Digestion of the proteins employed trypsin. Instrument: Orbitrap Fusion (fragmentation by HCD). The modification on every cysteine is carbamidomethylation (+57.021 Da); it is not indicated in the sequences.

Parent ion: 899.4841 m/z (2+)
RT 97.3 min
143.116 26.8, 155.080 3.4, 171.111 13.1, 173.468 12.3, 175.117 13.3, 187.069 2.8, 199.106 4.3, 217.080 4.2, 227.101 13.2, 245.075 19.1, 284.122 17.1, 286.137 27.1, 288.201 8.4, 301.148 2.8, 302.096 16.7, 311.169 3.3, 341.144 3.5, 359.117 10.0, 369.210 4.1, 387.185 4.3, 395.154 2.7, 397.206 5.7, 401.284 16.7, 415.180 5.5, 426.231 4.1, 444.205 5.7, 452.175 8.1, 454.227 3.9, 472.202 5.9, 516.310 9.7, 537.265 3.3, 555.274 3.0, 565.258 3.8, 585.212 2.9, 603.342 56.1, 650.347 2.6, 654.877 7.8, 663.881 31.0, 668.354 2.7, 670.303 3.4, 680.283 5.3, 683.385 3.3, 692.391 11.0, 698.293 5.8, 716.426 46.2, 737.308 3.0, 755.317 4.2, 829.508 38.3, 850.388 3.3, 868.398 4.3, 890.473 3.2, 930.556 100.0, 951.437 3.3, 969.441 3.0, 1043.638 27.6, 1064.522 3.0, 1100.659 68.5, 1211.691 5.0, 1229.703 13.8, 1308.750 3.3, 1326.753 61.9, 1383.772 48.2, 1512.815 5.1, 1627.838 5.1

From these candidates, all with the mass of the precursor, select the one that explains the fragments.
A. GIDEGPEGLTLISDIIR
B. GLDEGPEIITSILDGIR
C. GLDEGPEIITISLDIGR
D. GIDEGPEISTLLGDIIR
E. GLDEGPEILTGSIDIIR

(A)
Match counts for b and y ions: 25 for A, 15 for B, 14 for C, 17 for D and 18 for E.

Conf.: high
Assignments: 930.556 y8, 1100.659 y10, 1326.753 y12, 603.342 y5, 1383.772 y13, 716.426 y6, 829.508 y7, 663.881 y12^2+, 1043.638 y9, 286.137 b3, 143.116 a2, 245.075 internal-DE, 284.122 internal-EGP, 302.096 internal-DEG, 401.284 y3, 1229.703 y11, 175.117 y1, 227.101 internal-PE, 171.111 b2, 692.391 y13^2+, 516.310 y4, 288.201 y2, 654.877 y12-18^2+, 472.202 b5, 698.293 b7, 397.206 internal-PEGL, 444.205 a5, 415.180 b4, 680.283 b7-18, 1512.815 y14, 1627.838 y15, 1211.691 y11-18, 387.185 a4, 868.398 b9, 199.106 internal-PE-28, 217.080 internal-DE-28, 755.317 b8, 341.144 internal-GPEG, 670.303 a7, 155.080 internal-GP, 683.385 y13-18^2+, 850.388 b9-18, 1308.750 y12-18, 951.437 b10-18, 890.473 parent-18^2+, 969.441 b10, 1064.522 b11-18, 737.308 b8-18, 187.069 internal-EG